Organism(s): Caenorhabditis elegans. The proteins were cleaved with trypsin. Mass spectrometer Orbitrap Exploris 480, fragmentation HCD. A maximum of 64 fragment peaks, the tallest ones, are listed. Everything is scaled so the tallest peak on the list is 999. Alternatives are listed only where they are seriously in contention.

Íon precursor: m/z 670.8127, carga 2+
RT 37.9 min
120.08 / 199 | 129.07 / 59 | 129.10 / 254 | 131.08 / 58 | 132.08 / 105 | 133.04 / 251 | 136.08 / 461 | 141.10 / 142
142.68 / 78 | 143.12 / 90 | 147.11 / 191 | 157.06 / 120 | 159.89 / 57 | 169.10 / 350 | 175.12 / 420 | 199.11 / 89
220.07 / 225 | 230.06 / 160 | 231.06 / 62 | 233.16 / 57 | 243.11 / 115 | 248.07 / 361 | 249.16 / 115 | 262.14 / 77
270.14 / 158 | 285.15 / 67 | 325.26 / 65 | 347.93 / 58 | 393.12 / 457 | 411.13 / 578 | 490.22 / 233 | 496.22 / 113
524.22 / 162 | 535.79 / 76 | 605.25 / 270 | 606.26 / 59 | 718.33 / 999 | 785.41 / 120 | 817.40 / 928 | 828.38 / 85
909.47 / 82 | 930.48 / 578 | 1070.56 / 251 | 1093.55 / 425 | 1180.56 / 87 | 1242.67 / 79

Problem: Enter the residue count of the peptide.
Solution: Its length is 11 residues.

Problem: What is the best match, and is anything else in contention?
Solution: C[Carbamidomethyl]SYLVLDEADR, probability 0.99

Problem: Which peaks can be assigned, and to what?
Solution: 175.12 (y_1), 490.22 (y_4), 605.25 (y_5), 718.33 (y_6), 817.40 (y_7), 930.48 (y_8), 1093.55 (y_9), 248.07 (b_2), 411.13 (b_3), 524.22 (b_4), 230.06 (b_2-H2O), 393.12 (b_3-H2O), 133.04 (a_1), 220.07 (a_2), 496.22 (a_4), 136.08 (imm Y)

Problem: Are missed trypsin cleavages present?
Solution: No missed cleavages.